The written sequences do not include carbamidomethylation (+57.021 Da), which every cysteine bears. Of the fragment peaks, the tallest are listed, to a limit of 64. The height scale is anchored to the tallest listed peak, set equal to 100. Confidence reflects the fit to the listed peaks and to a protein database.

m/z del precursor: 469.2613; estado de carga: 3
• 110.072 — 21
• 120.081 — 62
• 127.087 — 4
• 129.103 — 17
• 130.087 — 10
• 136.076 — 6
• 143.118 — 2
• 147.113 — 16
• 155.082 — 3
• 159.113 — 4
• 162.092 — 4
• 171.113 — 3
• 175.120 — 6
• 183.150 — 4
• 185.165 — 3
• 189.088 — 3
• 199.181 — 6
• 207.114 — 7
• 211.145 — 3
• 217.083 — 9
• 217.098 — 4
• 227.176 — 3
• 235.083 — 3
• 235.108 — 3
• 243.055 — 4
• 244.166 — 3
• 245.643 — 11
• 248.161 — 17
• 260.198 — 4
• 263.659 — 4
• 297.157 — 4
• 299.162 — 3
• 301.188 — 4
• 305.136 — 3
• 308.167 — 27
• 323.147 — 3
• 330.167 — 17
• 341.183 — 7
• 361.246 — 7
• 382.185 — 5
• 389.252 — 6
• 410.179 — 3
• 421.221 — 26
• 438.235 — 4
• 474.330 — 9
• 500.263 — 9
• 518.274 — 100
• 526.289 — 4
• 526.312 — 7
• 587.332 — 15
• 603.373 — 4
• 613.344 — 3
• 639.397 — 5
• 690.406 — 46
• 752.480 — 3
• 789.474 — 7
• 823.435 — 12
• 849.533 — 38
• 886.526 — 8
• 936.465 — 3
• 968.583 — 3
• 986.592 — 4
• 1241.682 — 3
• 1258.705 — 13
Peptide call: FSANHPLLHLTR
Confidence: firm
Alternatives: none
PTMs: none
Elemental formula: C64H100N20O16
Error: -0.4 ppm
Order not fixed by the main ion series: A3-N4, L10-T11
Assignments: 120.08: imm. F | 849.53: y7 | 110.07: imm. H | 1258.71: y11 | 500.26: b9-H2O++ | 207.11: a2 | 526.31: y4 | 175.12: y1 | 389.25: y3 | 639.40: y5 | 986.59: y8 | 263.66: y4++ | 217.10: b2-H2O | 968.58: y8-H2O | 323.15: int(ANH) | 235.11: b2 | 410.18: int(SANH) | 752.48: y6 | 1241.68: y11-NH3

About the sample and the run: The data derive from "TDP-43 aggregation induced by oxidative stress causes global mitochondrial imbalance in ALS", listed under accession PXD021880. Organism(s): Mus musculus. Protease: trypsin. MS instrument: Q Exactive HF. Note that fragments of known charge are reported as if singly charged.